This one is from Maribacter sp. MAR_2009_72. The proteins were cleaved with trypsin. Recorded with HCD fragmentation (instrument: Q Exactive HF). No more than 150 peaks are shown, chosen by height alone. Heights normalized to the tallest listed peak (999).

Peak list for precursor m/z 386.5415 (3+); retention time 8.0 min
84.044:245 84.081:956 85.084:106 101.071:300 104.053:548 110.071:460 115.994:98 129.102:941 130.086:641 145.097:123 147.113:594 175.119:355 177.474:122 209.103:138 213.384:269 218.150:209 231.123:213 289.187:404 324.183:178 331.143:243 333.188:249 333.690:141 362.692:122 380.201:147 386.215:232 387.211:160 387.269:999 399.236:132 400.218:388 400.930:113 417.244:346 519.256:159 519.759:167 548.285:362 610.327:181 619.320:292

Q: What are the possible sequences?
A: TKHATAMQAAK
Confidence: almost certain, 99%
Lower-ranked matches: none

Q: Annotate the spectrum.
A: 147.113 is y1, 218.150 is y2, 289.187 is y3, 145.097 is y3(2+), 417.244 is y4, 548.285 is y5, 619.320 is y6, 610.327 is b6, 129.102 is y1-18, 130.086 is y1-17, 399.236 is y4-18, 400.218 is y4-17, 209.103 is internal-HA, 331.143 is internal-AMQ, 84.044 is imm. Q-17, 84.081 is imm. K-17, 101.071 is imm. Q, 104.053 is imm. M, 110.071 is imm. H, 85.084 is imm. K-17 M+1